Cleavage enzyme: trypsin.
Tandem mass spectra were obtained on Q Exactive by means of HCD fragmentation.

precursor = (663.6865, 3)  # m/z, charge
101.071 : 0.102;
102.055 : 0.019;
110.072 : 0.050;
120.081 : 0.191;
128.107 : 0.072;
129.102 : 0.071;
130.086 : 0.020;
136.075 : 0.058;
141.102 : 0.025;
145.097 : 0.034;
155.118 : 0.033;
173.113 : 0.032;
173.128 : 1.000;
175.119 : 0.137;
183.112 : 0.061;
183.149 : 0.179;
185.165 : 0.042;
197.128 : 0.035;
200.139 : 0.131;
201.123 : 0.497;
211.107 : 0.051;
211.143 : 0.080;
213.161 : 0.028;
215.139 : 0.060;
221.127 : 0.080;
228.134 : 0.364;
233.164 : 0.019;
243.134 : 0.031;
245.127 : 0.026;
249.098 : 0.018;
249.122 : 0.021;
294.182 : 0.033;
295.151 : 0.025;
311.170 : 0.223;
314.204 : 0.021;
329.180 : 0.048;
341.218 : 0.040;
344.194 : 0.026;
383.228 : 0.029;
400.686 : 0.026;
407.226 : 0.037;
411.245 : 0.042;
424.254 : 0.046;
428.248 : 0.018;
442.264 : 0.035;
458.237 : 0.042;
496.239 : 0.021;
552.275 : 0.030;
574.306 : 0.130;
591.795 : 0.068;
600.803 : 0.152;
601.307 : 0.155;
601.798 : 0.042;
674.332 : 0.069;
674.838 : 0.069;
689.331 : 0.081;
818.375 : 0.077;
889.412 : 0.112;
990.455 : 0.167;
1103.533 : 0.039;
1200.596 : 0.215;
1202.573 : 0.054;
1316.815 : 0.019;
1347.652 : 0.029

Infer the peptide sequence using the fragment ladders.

For the precursor at m/z 663.6865 in charge state 3+, the neutral mass is 1988.038 Da.

The y series goes from the C-terminus, and its starting value is water plus a proton (19.018):
y1 175.119: +156.101 = R
y3 411.245: +236.126 = possibly H + V
y4 574.306: +163.061 = Y
y5 689.331: +115.025 = D
y6 818.375: +129.044 = E
y7 889.412: +71.037 = A
y8 990.455: +101.043 = T
y9 1103.533: +113.078 = L/I
y10 1200.596: +97.063 = P
y11 1347.652: +147.056 = F
Whole peptide (MH+) minus the last y ion: 641.39 = an open gap

The b ladder begins at 1.007 (a proton) and is read from the N-terminus:
b2 201.123: +200.116 = possibly L/I + S, or T + V
b3 314.204: +113.081 = L/I
b4 428.248: +114.044 = N

Across the two ladders, b 428.248 to the complement of y 1347.652: 214.15 = an open gap

So far the sequence reads (200.116 Da)LN(214.15 Da)FPLTAEDY(236.126 Da)R, with masses in place of the unread parts. L = Leu or Ile.

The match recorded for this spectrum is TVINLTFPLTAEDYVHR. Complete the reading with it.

- TV: calculated 200.116, observed 200.116
- LT: calculated 214.132, observed 214.15
- VH: calculated 236.127, observed 236.126
The whole peptide comes to 1988.037 Da, against 1988.038 measured.

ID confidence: secure
Fragment annotation:
* 175.119 = y1 +R
* 411.245 = y3 +VH
* 574.306 = y4 +Y
* 689.331 = y5 +D
* 818.375 = y6 +E
* 889.412 = y7 +A
* 990.455 = y8 +T
* 1103.533 = y9 +L
* 552.275 = y9^2
* 1200.596 = y10 +P
* 600.803 = y10^2
* 1347.652 = y11 +F
* 674.332 = y11^2
* 201.123 = b2 +TV
* 314.204 = b3 +I
* 428.248 = b4 +N
* 295.151 = y2-NH3
* 400.686 = y6-H2O^2
* 591.795 = y10-H2O^2
* 183.112 = b2-H2O
* 173.128 = a2
* 183.149 = int PL-CO
* 185.165 = int VI-CO
* 197.128 = int LT-H2O
* 200.139 = int IN-CO
* 211.143 = int PL
* 213.161 = int VI
* 215.139 = int LT
* 221.127 = int TF-CO
* 228.134 = int IN
* 245.127 = int FP
* 249.122 = int TF
* 311.170 = int NLT-H2O
* 329.180 = int NLT
* 341.218 = int INL
* 383.228 = int PLTA
* 442.264 = int INLT
* 102.055 = immonium E
* 110.072 = immonium H
* 120.081 = immonium F
* 136.075 = immonium Y
* 601.307 = y10^2 13C
* 674.838 = y11^2 13C